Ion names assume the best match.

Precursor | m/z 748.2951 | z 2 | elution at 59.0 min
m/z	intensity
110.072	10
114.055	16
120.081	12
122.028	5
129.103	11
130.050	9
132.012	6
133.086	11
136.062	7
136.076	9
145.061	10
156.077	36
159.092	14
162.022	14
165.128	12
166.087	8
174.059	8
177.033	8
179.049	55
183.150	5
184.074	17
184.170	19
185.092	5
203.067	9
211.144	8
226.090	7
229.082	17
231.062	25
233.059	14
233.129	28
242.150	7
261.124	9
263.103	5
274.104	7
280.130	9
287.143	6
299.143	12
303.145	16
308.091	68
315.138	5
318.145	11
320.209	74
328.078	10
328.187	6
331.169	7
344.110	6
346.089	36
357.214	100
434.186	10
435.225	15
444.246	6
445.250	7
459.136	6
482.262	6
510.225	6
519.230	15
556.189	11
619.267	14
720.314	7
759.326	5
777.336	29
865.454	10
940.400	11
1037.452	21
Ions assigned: immonium H 110.07; b1 114.06; immonium F 120.08; immonium Y 136.08; y1 156.08; b2 229.08; y2 303.15; internal-PYG 318.15; b3 344.11; internal-DDD 346.09; y3 434.19; b4 459.14; y9-H2O^2 510.23; y9^2 519.23; b5 556.19; y5 619.27; y6 720.31; y7-H2O 759.33; y7 777.34; y8 940.40; y9 1037.45
Peptide matches:
1) [Acetyl]-ADDDPYGTGQMFH	0.99
Modifications: acetylation on the N-terminus
Chemical formula: C64H86N16O24S
Share of listed intensity explained: 31%
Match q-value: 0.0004
Protein's organism: Mus musculus

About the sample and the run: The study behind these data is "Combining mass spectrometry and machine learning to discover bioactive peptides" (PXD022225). The material is from Mus musculus. The peptides were measured without protease digestion. The data were collected using HCD fragmentation.